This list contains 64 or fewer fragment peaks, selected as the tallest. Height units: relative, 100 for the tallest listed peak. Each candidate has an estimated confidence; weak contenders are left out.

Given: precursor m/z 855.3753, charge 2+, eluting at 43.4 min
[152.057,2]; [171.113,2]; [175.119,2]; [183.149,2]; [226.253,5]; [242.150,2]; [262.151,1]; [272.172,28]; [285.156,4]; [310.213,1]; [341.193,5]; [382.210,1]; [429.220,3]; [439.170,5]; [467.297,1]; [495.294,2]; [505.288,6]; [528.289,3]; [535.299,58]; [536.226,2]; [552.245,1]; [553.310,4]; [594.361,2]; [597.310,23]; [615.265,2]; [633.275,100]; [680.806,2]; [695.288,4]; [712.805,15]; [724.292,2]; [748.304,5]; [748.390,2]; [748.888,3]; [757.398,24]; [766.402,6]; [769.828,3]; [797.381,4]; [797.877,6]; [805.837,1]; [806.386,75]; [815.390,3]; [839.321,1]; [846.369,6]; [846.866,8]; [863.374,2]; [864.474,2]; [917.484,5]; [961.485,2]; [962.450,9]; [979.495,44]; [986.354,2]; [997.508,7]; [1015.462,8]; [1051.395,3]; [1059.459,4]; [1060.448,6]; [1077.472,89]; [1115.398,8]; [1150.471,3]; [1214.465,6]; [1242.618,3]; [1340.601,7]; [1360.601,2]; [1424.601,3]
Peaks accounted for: {"y1": 175.119, "y2": 272.172, "y3": 439.170, "y4": 536.226, "y5": 633.275, "y6": 748.304, "y9": 1015.462, "b4": 429.220, "b5": 528.289, "b6": 695.288, "b8": 863.374, "b9": 962.450, "b10": 1077.472, "y3-H3PO4": 341.193, "y5-H3PO4": 535.299, "y5-H2O": 615.265, "y9-H3PO4": 917.484, "b6-H3PO4": 597.310, "b9-H3PO4": 864.474, "b10-H3PO4": 979.495, "b10-H2O": 1059.459, "b10-NH3": 1060.448, "b13-H3PO4": 1340.601, "prec-H3PO4^2": 806.386, "prec-H2O^2": 846.369, "prec-NH3^2": 846.866, "int AV": 171.113}
Ranking: {"NTGRVS[Phospho]PAVDPPS[Phospho]PR": "99%"}
Modifications: phosphorylation on S6 and phosphorylation on S13 | Theoretical neutral mass: 1708.7335 Da | Share of listed intensity explained: 77% | Bonds covered: 10 of 14 | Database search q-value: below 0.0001 | Precursor neutral mass: 1708.736 Da

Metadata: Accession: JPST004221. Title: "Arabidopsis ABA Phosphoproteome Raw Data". The analysed material came from Arabidopsis thaliana. Sample details: strain: Col-0; genotype: wild type; material: shoot; treatment: abscisic acid (ABA); dose: 50 µM; time: 90 min; extract: phosphopeptide enrichment (HAMMOC). The enzyme used for digestion was trypsin. Peptides were fragmented with HCD and the spectra were recorded on Q Exactive.